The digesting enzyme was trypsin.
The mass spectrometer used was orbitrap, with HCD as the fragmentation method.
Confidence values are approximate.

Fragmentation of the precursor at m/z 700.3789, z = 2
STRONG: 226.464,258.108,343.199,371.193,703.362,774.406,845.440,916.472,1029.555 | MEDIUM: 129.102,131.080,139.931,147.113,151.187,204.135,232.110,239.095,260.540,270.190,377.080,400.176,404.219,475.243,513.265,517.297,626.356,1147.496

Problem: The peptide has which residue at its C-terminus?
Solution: K = lysine.

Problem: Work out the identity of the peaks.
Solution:
147.113 y1 +K
204.135 y2 +G
404.219 y4 +AE
517.297 y5 +I
703.362 y7 +GE
774.406 y8 +A
845.440 y9 +A
916.472 y10 +A
1029.555 y11 +I
258.108 b3 +ADA
371.193 b4 +I
626.356 b7 +IAA
129.102 y1-H2O
343.199 a4

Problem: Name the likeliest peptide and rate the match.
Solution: ADAIIAAAGEIAEGK
Confidence in the match: good

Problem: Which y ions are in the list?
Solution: y1, y2, y4, y5, y7, y8, y9, y10 and y11.

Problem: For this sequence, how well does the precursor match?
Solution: By calculation the m/z is 700.3750, which means an error of +5.6 ppm.

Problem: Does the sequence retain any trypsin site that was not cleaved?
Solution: Missed cleavages: none.